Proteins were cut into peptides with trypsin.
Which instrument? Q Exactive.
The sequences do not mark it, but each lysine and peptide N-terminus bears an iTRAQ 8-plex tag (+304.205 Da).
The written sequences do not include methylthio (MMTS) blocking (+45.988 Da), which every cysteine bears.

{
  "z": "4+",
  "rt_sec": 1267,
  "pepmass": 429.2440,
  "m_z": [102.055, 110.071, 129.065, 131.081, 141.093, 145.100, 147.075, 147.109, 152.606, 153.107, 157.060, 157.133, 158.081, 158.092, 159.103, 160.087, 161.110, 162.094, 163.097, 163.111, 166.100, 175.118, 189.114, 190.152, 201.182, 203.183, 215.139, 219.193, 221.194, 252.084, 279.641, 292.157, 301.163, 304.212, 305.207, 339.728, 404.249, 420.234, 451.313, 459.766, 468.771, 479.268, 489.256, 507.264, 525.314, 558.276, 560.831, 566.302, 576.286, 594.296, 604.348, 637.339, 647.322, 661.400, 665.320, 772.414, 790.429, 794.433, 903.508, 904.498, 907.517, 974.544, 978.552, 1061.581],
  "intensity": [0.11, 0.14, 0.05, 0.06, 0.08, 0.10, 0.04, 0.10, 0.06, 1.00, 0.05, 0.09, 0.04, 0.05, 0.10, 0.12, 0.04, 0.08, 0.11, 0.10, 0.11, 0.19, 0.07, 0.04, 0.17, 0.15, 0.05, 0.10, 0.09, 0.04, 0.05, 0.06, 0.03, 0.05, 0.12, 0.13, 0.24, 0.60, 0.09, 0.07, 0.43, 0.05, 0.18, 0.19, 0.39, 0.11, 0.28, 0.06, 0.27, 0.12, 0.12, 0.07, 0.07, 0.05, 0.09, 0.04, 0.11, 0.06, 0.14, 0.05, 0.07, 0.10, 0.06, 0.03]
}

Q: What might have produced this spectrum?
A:
#1 DSSALEEAKR, probability 99%

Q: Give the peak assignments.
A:
* 175.118 = y1
* 304.212 = y2++
* 339.728 = y3++
* 404.249 = y4++
* 468.771 = y5++
* 525.314 = y6++
* 560.831 = y7++
* 604.348 = y8++
* 420.234 = b1
* 507.264 = b2
* 594.296 = b3
* 158.092 = y1-NH3
* 459.766 = y5-H2O++
* 489.256 = b2-H2O
* 576.286 = b3-H2O
* 647.322 = b4-H2O
* 479.268 = a2
* 566.302 = a3
* 102.055 = imm E

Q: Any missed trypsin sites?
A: missed=1; after K9.